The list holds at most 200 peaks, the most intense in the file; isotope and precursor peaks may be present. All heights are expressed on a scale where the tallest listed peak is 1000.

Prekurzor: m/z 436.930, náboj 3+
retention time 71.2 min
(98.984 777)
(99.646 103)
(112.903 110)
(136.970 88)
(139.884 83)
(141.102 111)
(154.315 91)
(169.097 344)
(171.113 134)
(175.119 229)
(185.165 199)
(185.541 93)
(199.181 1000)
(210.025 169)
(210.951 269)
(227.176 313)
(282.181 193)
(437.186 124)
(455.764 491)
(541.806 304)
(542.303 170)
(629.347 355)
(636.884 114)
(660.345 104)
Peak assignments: 175.119 (y1), 629.347 (y6), 455.764 (y9++), 541.806 (y11++), 227.176 (b2), 199.181 (a2), 141.102 (int(PA-CO)), 169.097 (int(PA)), 282.181 (int(PAL)), 542.303 (y11++ isotope)
Suggested sequence: LLATPALPGSGRR, probability 90%
Mods: none
Elemental formula: C57H101N19O16
Share of listed intensity explained: 59%
Bond coverage: 4 of 12
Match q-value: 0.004
Protein match: Uncharacterized protein (CHLRE_16g650700v5, A0A2K3CST5)
Neutral mass: 1307.768 Da

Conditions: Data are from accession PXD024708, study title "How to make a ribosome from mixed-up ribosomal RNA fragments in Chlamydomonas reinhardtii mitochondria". Source organism: Chlamydomonas reinhardtii. The enzyme used for digestion was trypsin. The data come from Q Exactive.